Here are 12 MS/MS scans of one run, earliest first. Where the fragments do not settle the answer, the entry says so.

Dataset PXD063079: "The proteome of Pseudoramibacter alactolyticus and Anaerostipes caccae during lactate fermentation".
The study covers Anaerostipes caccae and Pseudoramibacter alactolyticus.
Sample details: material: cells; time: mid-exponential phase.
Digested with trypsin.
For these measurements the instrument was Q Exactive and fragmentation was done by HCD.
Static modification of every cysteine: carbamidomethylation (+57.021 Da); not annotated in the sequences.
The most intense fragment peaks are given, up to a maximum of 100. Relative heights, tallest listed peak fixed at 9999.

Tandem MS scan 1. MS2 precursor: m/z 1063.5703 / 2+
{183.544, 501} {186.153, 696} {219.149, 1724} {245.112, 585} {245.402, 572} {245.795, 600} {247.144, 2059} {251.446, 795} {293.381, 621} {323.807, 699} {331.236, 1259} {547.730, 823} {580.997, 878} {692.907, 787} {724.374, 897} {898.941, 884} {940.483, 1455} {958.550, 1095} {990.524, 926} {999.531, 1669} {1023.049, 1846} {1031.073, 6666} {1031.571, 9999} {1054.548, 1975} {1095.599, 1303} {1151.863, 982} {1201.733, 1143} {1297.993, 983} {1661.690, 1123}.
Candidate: FVIENEQGLHM(ox)RPAGVLAK at M+1 - toss-up, 45%; alternatively FVIENEQGLHMRP(ox)AGVLAK at M+1 - long shot, 10%
Assignments, taking the likeliest candidate:
y3: 331.236
y9: 958.550
y10: 1095.599
b2: 247.144
a2: 219.149
p-NH3^2: 1054.548

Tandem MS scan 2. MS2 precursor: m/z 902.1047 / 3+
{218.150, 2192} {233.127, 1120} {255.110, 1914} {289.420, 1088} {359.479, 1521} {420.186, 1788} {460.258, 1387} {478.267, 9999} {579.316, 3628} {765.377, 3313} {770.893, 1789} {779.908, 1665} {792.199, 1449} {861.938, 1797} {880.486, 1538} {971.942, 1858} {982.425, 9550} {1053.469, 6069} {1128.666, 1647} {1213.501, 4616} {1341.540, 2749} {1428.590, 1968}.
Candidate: GSQFKKPLLEFSGACAGCGETPYAK at M+1 - very likely, 90%
Calculated mass: 2702.2833 Da
Share of listed intensity explained: 76%
Cleavages seen: 10 of 24
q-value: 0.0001
Source protein: Pyruvate:ferredoxin oxidoreductase (nifJ, B0MBA7)
Assignments:
y2: 218.150
y4: 478.267
y5: 579.316
y7: 765.377
y9: 982.425
y10: 1053.469
y11: 1213.501
y13: 1341.540
y14: 1428.590
b4: 420.186
y4-H2O: 460.258
b3-H2O: 255.110

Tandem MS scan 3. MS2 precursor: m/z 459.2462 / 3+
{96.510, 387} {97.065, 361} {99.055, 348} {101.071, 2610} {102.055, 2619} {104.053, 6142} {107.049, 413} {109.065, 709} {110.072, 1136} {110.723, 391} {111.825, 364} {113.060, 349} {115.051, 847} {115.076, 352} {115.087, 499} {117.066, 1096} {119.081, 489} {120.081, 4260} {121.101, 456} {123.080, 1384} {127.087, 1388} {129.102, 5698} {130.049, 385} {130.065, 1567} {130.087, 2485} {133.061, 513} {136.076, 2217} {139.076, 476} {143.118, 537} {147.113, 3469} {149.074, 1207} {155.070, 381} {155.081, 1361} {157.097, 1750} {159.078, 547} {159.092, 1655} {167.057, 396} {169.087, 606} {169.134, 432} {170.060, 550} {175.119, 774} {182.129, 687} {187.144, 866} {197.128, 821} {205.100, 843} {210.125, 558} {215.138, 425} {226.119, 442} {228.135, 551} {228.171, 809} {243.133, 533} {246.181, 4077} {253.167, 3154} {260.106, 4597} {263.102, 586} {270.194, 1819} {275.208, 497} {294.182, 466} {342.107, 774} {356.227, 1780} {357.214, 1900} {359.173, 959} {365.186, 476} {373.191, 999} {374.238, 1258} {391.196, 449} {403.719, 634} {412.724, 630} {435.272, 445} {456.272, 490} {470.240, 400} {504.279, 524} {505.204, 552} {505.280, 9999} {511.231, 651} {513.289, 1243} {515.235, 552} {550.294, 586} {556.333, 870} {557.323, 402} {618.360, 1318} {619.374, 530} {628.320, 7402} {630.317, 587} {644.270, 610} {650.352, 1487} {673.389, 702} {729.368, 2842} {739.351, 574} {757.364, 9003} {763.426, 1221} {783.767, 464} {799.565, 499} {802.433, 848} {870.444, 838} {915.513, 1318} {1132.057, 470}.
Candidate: LRWGDEIMQVK at M+1 - near certain, 99%
Calculated mass: 1373.7126 Da
Share of listed intensity explained: 63%
Cleavages seen: 9 of 10
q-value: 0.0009
Source protein: Branched-chain-amino-acid aminotransferase (ilvE, B0M927)
Assignments:
y1: 147.113
y2: 246.181
y3: 374.238
y4: 505.280
y5: 618.360
b2: 270.194
b3: 456.272
b4: 513.289
b5: 628.320
b6: 757.364
b7: 870.444
y1-H2O: 129.102
y1-NH3: 130.087
y2-H2O: 228.171
y3-H2O: 356.227
y3-NH3: 357.214
b2-NH3: 253.167
b2-NH3^2: 127.087
b6-H2O: 739.351
a6: 729.368
EI-CO internal: 215.138
QV internal: 228.135
EI internal: 243.133
MQ internal: 260.106
MQV internal: 359.173
IMQ internal: 373.191
RWGD internal: 515.235
immonium Q: 101.071
immonium E: 102.055
immonium M: 104.053
immonium W: 159.092

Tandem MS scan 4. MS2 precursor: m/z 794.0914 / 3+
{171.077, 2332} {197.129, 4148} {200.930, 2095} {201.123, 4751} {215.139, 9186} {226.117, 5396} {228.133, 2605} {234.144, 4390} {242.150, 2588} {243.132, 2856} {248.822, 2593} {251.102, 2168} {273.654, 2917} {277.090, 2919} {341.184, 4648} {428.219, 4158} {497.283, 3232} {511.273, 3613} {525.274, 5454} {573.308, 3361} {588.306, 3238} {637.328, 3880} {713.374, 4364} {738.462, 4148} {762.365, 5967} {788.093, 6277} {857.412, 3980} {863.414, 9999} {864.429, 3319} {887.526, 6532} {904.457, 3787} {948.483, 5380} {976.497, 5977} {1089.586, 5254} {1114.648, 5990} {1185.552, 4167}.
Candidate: EINKEQGLHLQLITDEGNISK at M+1 - very likely, 90%
Calculated mass: 2378.2442 Da
Share of listed intensity explained: 36%
Cleavages seen: 7 of 20
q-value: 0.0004
Source protein: Putative nitroreductase TM1586 domain-containing protein (ANACAC_02464, B0MFC9)
Assignments:
y2: 234.144
y7: 762.365
y8: 863.414
y9: 976.497
y10: 1089.586
b2: 243.132
b9^2: 525.274
b10-NH3^2: 573.308
b11-NH3^2: 637.328
a2: 215.139

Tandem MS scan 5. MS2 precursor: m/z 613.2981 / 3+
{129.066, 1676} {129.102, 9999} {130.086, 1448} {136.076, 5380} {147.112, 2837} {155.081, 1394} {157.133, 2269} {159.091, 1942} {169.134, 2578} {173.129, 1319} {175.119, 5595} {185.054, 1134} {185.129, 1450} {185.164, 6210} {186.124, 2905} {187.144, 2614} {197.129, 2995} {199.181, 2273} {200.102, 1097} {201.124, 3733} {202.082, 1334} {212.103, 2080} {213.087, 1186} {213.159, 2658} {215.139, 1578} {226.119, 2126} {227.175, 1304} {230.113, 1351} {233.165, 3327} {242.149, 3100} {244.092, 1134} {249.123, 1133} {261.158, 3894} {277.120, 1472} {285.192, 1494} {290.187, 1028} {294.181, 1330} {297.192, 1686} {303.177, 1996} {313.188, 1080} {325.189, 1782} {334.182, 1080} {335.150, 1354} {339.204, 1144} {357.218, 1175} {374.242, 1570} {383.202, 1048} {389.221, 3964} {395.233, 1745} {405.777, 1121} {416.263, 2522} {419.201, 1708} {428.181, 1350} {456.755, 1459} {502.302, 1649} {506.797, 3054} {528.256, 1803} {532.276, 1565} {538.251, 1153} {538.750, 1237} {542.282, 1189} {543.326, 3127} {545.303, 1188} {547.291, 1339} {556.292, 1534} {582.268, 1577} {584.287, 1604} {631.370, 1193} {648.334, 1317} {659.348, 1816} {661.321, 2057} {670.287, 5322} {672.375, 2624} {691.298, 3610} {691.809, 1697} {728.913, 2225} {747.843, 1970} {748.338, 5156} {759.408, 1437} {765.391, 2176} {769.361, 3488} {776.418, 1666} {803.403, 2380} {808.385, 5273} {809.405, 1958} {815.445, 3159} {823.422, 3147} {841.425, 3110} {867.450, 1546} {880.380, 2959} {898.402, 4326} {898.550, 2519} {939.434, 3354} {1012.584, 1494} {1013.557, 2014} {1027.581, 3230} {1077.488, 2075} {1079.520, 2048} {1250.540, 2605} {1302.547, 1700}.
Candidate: GATILMSSHMFEEVER at M+1 - near certain, 99%
Calculated mass: 1835.8546 Da
Share of listed intensity explained: 18%
Cleavages seen: 12 of 15
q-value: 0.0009
Source protein: ABC transporter, ATP-binding protein (ANACAC_03753, B0MJE1)
Assignments:
y1: 175.119
y4: 532.276
y5: 661.321
y6: 808.385
y7: 939.434
y8^2: 538.750
y9^2: 582.268
y10: 1250.540
y11^2: 691.298
y12^2: 747.843
b2: 129.066
b3: 230.113
b3-H2O: 212.103
b4-H2O: 325.189
y12^2 M+1: 748.338

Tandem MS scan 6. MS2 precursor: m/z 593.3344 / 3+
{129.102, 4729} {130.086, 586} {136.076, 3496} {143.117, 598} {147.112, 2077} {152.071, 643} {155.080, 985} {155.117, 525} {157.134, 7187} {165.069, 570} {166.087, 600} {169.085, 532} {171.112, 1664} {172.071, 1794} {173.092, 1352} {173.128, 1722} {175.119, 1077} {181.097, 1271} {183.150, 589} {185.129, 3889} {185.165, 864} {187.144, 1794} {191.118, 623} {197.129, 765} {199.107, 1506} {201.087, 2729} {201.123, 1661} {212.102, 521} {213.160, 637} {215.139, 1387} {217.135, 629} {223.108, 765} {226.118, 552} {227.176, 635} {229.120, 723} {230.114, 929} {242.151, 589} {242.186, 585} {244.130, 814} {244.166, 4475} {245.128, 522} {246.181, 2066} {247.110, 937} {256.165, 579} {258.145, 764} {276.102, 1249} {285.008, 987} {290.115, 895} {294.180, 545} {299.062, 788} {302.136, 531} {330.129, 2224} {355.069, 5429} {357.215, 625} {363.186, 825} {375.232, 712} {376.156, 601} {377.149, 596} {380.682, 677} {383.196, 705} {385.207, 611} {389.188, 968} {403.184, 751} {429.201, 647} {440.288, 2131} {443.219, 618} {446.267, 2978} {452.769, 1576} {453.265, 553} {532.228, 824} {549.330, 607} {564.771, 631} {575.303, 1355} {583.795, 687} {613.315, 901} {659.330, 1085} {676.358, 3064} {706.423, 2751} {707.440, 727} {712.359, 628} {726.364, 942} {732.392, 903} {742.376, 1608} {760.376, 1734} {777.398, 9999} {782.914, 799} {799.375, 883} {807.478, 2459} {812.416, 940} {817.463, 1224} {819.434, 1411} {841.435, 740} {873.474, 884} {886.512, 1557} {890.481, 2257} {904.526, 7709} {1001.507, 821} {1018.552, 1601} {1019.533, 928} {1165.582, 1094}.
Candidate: TLKDNTSIPTIFALSR at M+1 - near certain, 99%
Calculated mass: 1775.9781 Da
Share of listed intensity explained: 21%
Cleavages seen: 8 of 15
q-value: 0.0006
Source protein: Rubredoxin (ANACAC_02742, B0MGM4)
Assignments:
y1: 175.119
y3: 375.232
y4: 446.267
y6: 706.423
y7: 807.478
y8: 904.526
y8^2: 452.769
b2: 215.139
b7: 760.376
b8: 873.474
y2-NH3: 245.128
y8-H2O: 886.512
b2-H2O: 197.129
b7-H2O: 742.376
a2: 187.144
a7: 732.392
LKD internal: 357.215

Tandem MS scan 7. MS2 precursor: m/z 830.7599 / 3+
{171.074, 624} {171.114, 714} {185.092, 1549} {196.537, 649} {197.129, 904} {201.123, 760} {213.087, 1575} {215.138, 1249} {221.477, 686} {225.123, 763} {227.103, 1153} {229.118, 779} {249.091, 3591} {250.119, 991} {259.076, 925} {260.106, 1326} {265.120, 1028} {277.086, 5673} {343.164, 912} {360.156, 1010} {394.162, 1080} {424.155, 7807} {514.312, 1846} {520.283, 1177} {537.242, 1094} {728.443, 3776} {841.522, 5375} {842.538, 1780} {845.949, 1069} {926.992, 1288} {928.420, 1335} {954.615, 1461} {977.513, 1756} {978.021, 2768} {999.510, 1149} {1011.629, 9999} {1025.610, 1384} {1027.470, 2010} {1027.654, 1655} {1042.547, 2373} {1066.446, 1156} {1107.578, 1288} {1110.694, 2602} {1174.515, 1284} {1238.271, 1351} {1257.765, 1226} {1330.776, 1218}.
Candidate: no reliable match

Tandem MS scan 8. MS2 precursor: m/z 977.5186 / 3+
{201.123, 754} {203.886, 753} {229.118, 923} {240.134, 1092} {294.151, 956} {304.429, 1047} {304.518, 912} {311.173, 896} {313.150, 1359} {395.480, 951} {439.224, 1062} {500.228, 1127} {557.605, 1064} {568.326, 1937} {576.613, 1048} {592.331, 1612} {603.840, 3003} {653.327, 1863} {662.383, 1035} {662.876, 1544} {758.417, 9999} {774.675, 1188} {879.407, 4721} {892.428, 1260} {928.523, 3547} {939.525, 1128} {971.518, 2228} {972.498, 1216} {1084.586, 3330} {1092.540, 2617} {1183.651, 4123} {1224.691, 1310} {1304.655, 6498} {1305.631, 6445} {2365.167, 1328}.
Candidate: LDTLKDGDILVLAGSIPN(deam)TLPEDVYEK at M+1 - likely, 80%; alternatively LDTLKDGDILVLAGSIPNTLPEDVYEK at M+2 - long shot, 5%
Source protein: Tagatose-6-phosphate kinase (pfkB, B0MH64)
Assignments, taking the likeliest candidate:
y7: 879.407
b2: 229.118
b10: 1084.586
b11: 1183.651
b11^2: 592.331
a2: 201.123

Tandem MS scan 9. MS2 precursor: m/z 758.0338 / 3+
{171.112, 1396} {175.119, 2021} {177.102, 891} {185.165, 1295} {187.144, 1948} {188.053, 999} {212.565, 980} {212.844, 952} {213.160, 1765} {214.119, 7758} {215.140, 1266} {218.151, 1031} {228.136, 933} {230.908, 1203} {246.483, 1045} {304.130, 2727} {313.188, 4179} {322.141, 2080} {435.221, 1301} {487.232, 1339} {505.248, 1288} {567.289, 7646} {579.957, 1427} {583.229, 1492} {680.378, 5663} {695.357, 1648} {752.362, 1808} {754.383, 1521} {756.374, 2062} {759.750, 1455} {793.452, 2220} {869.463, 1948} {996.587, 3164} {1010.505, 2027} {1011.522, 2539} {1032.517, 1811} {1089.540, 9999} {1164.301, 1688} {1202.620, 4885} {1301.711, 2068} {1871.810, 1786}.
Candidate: GTYLFGLEESYGCLIGTYAR at M+2 - very likely, 90%
Calculated mass: 2269.0725 Da
Share of listed intensity explained: 26%
Cleavages seen: 7 of 19
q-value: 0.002
Source protein: Phosphoglucomutase (ANACAC_02851, B0MH89)
Assignments:
y1: 175.119
y5: 567.289
y6: 680.378
y7: 793.452
y9: 1010.505
b3: 322.141
b4: 435.221
b3-H2O: 304.130

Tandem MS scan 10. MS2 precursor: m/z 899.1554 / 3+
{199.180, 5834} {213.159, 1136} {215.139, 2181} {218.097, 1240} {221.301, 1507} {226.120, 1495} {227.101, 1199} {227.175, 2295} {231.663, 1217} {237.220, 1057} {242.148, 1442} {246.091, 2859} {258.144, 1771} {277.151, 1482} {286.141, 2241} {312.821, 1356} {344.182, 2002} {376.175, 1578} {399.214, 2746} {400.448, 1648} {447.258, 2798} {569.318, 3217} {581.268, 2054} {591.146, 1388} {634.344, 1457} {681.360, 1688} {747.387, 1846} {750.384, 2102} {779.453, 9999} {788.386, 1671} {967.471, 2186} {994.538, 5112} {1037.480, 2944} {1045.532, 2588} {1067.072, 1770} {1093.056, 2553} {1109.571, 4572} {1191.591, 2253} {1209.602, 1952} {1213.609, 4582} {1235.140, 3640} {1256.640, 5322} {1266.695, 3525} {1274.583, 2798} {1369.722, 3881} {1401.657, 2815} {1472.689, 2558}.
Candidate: LIN(deam)GLLTATEGEILFDSQPLGIHSR - likely, 70%; alternatively LINGLLTATEGEILFDSQPLGIHSR at M+1 - long shot, 20%
Source protein: ABC transporter, ATP-binding protein (ANACAC_00926, B0MBY3)
Assignments, taking the likeliest candidate:
y3: 399.214
y5: 569.318
y7: 779.453
y9: 994.538
y10: 1109.571
y11: 1256.640
y12: 1369.722
y23^2: 1235.140
b2: 227.175
a2: 199.180
LT internal: 215.139
QP internal: 226.120
IN(deam)G internal: 286.141

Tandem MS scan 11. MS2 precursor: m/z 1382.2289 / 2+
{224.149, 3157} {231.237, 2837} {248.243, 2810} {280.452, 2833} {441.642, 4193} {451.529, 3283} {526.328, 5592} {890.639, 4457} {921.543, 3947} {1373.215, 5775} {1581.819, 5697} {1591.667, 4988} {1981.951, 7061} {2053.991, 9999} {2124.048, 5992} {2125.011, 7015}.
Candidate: LVLEAIAAAESIEASEEDFKKELEK at M+1 - toss-up, 60%
Assignments:
y7: 921.543
y17: 1981.951
y19: 2124.048
b5: 526.328
p-NH3^2: 1373.215

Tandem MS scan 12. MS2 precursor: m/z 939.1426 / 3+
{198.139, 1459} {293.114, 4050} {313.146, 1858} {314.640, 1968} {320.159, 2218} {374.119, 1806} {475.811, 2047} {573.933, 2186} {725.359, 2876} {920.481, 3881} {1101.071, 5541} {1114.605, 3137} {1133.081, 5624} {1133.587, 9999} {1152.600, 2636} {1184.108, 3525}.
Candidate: GVYETPGGTILM(ox)EAHQQLEELVLDR at M+1 - toss-up, 40%; alternatively GVYETP(ox)GGTILMEAHQQLEELVLDR at M+1 - long shot, 15%; alternatively GVYETPGGTILMEAH(ox)QQLEELVLDR at M+1 - long shot, 5%
Assignments, taking the likeliest candidate:
y9: 1114.605
y15^2: 920.481
y20^2: 1133.081
b3: 320.159
y20^2 M+1: 1133.587